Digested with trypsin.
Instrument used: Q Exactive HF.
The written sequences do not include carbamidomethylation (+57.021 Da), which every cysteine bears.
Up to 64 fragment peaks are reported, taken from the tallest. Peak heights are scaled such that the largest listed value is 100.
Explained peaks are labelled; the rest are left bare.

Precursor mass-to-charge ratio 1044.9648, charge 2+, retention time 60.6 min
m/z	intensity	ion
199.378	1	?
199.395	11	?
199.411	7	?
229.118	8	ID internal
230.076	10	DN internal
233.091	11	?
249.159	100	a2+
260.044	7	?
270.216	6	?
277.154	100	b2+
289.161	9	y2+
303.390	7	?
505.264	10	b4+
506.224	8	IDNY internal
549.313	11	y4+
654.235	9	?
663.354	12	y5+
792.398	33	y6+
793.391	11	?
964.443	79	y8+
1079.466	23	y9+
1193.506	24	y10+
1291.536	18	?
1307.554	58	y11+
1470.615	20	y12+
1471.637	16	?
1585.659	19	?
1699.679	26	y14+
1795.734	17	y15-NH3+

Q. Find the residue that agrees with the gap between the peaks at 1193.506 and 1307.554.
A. They sit 114.048 apart, and that matches asparagine (N) (residue mass 114.043).

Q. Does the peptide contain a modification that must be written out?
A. No, there is none to report.

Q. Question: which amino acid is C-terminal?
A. The residue is asparagine (N).

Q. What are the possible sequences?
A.
1. YLIDNYNNDGDENFLRN: 99%

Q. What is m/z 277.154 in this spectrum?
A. The identity of the m/z 277.154 peak is b2+: the first 2 residues (YL), charge 1+.

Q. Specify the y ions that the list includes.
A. y2, y4, y5, y6, y8, y9, y10, y11, y12 and y14.

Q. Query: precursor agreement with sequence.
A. m/z calculated: 1044.9665. Resulting error: -1.6 ppm.

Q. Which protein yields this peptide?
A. Neuropeptide F (NPF, Q7Z157), residues 131 to 147.